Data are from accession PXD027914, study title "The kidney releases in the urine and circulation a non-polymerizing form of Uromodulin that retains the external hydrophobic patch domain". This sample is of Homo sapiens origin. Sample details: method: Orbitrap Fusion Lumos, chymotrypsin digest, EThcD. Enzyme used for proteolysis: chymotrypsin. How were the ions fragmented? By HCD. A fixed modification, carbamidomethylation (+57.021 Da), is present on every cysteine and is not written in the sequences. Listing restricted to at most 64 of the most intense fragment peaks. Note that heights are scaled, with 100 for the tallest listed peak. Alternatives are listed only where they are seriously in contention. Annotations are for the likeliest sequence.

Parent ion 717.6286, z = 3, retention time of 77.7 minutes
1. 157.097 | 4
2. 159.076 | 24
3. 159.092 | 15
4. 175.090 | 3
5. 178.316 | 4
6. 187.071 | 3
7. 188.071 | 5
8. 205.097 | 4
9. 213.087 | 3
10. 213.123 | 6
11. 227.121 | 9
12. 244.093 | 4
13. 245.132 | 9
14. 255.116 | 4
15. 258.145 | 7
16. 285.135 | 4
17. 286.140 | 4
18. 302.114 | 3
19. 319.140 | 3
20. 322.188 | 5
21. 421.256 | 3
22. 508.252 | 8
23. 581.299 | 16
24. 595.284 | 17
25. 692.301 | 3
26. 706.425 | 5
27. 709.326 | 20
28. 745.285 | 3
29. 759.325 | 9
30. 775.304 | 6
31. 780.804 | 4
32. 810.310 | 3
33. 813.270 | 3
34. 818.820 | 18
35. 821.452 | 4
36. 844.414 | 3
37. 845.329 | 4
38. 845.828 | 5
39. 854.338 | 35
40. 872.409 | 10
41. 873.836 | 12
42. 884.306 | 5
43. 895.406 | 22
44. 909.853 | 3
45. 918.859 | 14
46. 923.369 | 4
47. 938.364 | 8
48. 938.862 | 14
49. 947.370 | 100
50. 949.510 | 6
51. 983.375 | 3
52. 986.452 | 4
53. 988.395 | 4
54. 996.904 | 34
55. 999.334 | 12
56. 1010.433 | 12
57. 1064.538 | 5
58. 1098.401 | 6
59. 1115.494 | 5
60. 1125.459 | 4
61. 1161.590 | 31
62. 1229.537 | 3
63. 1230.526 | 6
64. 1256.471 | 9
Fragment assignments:
- 322.19: y2+
- 508.25: y4+
- 595.28: y5+
- 709.33: y6+
- 895.41: y7+
- 1010.43: y8+
- 1125.46: y9+
- 775.30: y12++
- 818.82: y13++
- 854.34: y14++
- 918.86: y15++
- 947.37: y16++
- 996.90: y17++
- 159.08: b2+
- 258.15: b3+
- 1256.47: b12+
- 692.30: y6-NH3+
- 810.31: y13-NH3++
- 845.33: y14-H2O++
- 845.83: y14-NH3++
- 909.85: y15-H2O++
- 938.36: y16-H2O++
- 938.86: y16-NH3++
- 988.40: y17-NH3++
- 157.10: int. VG
- 187.07: int. GE
- 286.14: int. VGE
- 302.11: int. DW
- 159.09: imm W
Sequence: SAVGEASICEDDWNSGERF + a sodium ion in place of a proton (+21.982 Da) (site open), probable
Species: Homo sapiens; Precursor neutral mass: 2149.864 Da